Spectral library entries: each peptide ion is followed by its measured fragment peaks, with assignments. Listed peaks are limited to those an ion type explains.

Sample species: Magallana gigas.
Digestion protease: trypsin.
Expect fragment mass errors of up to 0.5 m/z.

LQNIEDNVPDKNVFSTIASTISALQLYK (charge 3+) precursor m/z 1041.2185
551.3	278	y4
664.5	146	y5
735.5	297	y6
736.6	71	y6 iso1
814.1	86	b14^2
822.5	564	y7
823.5	236	y7 iso1
908.0	68	b16^2
926.6	148	b8
935.6	288	y8
936.6	155	y8 iso1
955.7	241	b17-H2O^2
964.4	129	b17^2
1000.4	213	b18^2
1023.5	63	b9
1085.1	73	b20-H2O^2
1098.6	66	y20^2
1123.7	305	y10
1124.7	230	y10 iso1
1141.9	382	b21-H2O^2
1150.9	162	b21^2
1194.5	999	b22^2 or y11
1220.8	141	b23-H2O^2
1277.3	122	b24-H2O^2
1286.4	181	b24^2
1350.4	170	b25^2
1479.8	125	b13
1488.2	88	b27^2
Probability correct: 99%